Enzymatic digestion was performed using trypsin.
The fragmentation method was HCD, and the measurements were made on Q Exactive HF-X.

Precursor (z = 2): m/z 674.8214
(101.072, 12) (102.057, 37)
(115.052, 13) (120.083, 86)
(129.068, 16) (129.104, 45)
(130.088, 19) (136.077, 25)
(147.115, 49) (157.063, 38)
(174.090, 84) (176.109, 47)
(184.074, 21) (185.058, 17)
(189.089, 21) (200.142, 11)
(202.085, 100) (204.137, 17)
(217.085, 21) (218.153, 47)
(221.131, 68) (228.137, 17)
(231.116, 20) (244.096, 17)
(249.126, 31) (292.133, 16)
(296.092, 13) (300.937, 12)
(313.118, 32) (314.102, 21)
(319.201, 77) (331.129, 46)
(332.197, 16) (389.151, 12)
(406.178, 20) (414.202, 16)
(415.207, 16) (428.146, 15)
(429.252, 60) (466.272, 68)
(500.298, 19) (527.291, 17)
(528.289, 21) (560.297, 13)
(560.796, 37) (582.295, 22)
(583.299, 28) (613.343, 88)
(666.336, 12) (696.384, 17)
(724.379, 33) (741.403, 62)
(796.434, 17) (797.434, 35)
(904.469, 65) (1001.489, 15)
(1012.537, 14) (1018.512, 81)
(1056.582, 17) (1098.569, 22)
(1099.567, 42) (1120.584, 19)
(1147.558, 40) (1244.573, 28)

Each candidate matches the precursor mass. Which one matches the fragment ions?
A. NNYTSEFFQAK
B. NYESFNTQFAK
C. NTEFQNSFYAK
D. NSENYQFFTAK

Candidate D, NSENYQFFTAK.

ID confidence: confident
Annotated peaks:
101.072	immonium Q
102.057	immonium E
120.083	immonium F
129.104	y1-H2O
130.088	y1-NH3
136.077	immonium Y
147.115	y1
174.090	a2
184.074	b2-H2O
185.058	b2-NH3
189.089	int SE-CO
200.142	y2-H2O
202.085	b2
217.085	int SE
218.153	y2
221.131	int FT-CO
231.116	int FT-H2O
244.096	int EN
249.126	int FT
292.133	int YQ
313.118	b3-H2O
314.102	b3-NH3
319.201	y3
331.129	b3
406.178	int NYQ
428.146	b4-NH3
466.272	y4
613.343	y5
724.379	y6-NH3
741.403	y6
904.469	y7
1001.489	y8-NH3
1018.512	y8
1147.558	y9